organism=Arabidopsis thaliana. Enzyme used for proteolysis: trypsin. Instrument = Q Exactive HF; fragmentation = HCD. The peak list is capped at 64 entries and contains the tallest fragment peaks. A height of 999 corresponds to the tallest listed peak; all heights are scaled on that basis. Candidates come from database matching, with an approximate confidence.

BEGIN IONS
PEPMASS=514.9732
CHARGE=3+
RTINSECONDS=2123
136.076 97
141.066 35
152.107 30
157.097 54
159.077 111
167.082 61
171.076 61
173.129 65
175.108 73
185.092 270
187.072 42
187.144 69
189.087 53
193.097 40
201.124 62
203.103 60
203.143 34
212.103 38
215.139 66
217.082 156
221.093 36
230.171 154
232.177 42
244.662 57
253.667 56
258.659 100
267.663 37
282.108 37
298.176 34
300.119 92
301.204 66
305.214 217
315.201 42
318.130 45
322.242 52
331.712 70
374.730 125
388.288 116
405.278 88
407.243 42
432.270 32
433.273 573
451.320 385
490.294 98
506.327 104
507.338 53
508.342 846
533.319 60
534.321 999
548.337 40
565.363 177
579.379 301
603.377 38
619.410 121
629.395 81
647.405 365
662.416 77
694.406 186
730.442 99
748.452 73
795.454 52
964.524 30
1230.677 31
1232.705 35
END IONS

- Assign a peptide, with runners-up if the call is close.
  [TMTpro]-QTLTTDAGK[TMTpro], probability 99%

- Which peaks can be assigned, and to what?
  534.321	b2
508.342	y2
433.273	b1
451.320	y1
647.405	b3
579.379	y3
185.092	internal TT-H2O
305.214	tag ion
694.406	y4
217.082	internal TD
619.410	a3
159.077	internal DA-CO
506.327	a2
730.442	b4-H2O
300.119	internal TTD-H2O
405.278	a1
629.395	b3-H2O
175.108	internal TT-CO
748.452	b4
187.144	internal TL-CO
215.139	internal TL
203.103	internal TT
189.087	internal TD-CO
795.454	y5
318.130	internal TTD
187.072	internal DA
964.524	b6

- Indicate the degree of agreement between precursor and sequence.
  +4.4 ppm, based on a calculated m/z of 514.9709.

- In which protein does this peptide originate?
  Monodehydroascorbate reductase, chloroplastic/mitochondrial (MDAR5, P92947), residues 160 to 168 (shared; other genes: 3).

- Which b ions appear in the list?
  b1, b2, b3, b4 and b6.

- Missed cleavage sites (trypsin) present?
  Zero.